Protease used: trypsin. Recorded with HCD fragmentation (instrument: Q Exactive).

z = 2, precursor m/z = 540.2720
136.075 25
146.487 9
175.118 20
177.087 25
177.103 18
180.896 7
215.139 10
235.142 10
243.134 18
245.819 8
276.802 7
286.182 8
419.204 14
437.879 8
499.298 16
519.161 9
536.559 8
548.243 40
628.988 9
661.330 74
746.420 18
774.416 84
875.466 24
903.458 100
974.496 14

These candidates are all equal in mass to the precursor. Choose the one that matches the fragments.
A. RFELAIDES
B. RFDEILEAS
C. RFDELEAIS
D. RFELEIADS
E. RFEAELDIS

B - RFDEILEAS.

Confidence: 99%
Labelled peaks: 177.087 -> y2; 419.204 -> b3; 548.243 -> b4; 661.330 -> b5; 774.416 -> b6; 903.458 -> b7; 974.496 -> b8; 746.420 -> a6; 875.466 -> a7; 215.139 -> int(EI-28); 243.134 -> int(EI)